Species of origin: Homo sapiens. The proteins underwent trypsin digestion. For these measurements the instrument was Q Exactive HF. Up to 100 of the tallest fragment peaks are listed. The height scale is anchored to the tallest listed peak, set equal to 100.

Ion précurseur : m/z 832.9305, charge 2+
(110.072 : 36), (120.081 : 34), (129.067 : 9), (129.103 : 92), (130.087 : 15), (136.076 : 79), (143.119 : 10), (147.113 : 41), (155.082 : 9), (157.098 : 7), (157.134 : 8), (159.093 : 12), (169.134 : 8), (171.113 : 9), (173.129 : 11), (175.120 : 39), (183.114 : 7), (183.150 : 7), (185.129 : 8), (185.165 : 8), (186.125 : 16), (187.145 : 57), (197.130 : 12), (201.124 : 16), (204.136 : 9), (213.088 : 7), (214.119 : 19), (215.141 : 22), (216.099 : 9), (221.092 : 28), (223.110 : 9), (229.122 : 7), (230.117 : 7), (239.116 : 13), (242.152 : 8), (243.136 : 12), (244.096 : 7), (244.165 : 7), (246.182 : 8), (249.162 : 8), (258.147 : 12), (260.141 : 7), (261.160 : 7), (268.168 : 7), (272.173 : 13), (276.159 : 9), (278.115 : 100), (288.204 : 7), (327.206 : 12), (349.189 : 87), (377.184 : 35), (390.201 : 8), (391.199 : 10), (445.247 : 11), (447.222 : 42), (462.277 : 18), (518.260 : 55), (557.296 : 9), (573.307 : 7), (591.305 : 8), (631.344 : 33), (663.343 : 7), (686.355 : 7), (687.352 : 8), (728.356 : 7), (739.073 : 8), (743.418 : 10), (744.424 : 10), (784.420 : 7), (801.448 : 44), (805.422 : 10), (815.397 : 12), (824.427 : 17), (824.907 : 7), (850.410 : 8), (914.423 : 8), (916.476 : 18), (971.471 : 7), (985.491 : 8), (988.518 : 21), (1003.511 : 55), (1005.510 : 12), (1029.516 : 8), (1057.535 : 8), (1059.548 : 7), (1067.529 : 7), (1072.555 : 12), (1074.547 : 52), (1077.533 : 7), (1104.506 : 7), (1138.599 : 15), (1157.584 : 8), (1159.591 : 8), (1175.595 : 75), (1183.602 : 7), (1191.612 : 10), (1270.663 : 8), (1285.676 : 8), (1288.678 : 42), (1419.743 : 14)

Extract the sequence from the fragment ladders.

Precursor m/z = 832.9305, charge = 2+, neutral mass = 1663.846 Da.

y series (read from the C-terminus; start 19.018, water plus a proton):
y1 147.113: +128.095 = K
y2 276.159: +129.046 = E
y3 390.201: +114.042 = N
y4 447.222: +57.021 = G
y5 518.260: +71.038 = A
y6 631.344: +113.084 = L/I
y7 744.424: +113.080 = L/I
y8 801.448: +57.024 = G
y9 916.476: +115.028 = D
y10 1003.511: +87.035 = S
y11 1074.547: +71.036 = A
y12 1175.595: +101.048 = T
y13 1288.678: +113.083 = L/I
Beyond the last y ion, up to the whole peptide (MH+): 376.18 = residues not identified by this step

b ions: N-terminus first, starting mass one proton (1.007):
b2 221.092: +220.085 = a gap consistent with G + Y
b3 278.115: +57.023 = G
b4 377.184: +99.069 = V

That gives [220.085]GVLTASDGLLAGNEK; these steps do not settle the rest. L stands for leucine or isoleucine, which have the same mass.

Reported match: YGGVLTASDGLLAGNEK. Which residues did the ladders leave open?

The gap of 220.085 is YG, calculated 220.085.
Peptide mass: 1663.842 Da (calculated).

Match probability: 99%
Peak annotations:
129.067,int. AG
129.103,y1-H2O
130.087,y1-NH3
136.076,imm. Y
143.119,int. GL-CO
147.113,y1
157.098,int. GV
157.134,int. LA-CO
171.113,int. GL
185.129,int. LA
187.145,int. LT-CO
197.130,int. LT-H2O
214.119,int. GGV
215.141,int. LT
216.099,int. NE-CO
221.092,b2
242.152,int. LAG
244.096,int. NE
258.147,y2-H2O
276.159,y2
278.115,b3
327.206,int. GGVL
349.189,a4
377.184,b4
390.201,y3
447.222,y4
518.260,y5
573.307,b6-H2O
631.344,y6
744.424,y7
784.420,y8-NH3
801.448,y8
916.476,y9
985.491,y10-H2O
1003.511,y10
1074.547,y11
1157.584,y12-H2O
1175.595,y12
1270.663,y13-H2O
1288.678,y13